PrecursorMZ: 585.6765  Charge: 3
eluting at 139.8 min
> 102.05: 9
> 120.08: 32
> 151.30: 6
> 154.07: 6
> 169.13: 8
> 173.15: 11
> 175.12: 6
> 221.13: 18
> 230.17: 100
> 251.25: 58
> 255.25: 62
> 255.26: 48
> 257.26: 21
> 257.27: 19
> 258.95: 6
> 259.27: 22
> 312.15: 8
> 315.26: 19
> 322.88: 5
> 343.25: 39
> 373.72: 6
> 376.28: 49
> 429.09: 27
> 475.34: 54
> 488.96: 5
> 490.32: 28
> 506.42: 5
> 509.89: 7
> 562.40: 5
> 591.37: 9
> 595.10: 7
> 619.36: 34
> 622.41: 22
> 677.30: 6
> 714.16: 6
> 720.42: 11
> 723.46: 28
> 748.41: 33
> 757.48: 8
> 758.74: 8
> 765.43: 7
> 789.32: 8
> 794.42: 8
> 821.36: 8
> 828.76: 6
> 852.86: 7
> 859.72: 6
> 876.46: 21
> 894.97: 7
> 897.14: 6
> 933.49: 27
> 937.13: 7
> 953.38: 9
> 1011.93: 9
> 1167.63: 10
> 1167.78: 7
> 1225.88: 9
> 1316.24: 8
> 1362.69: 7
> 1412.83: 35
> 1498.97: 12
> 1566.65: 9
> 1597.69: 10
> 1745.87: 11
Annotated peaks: 376.28 (y1), 475.34 (y2), 622.41 (y3), 723.46 (y4), 343.25 (b1), 490.32 (b2), 619.36 (b3), 748.41 (b4), 876.46 (b5), 933.49 (b6), 315.26 (a1), 591.37 (a3), 720.42 (a4), 102.05 (Imm-E), 120.08 (Imm-F), 230.17 (tag ion)
Call: [TMT6plex]-LFEEQGVTFVK[TMT6plex]
Assignment confidence: very strong, 99%
Mods: a TMT 6/10/11-plex tag on the N-terminus and a TMT 6/10/11-plex tag on K11
Precursor mass error: +3.2 ppm
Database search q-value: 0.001
Observed mass: 1754.008 Da
Residues whose order the peaks leave open: none

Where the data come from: Sample: Cyprinodon variegatus. The study asks how the synthetic estrogen ethinyl estradiol changes the liver proteome of adult male sheepshead minnow. Fish were exposed to 100 ng/L ethinyl estradiol or a DMSO solvent control for 7 days. Five pools per treatment, each of three fish, were labelled in one TMT10-plex set and split into 8 fractions. Experimental condition: run type: fraction series; material: liver; sex: male; TMT mix: 5 ethinyl estradiol 100 ng/L pools and 5 solvent control (DMSO) pools; time: 7 days exposure. Peptides were produced with trypsin as the protease. Run on LTQ Orbitrap Elite.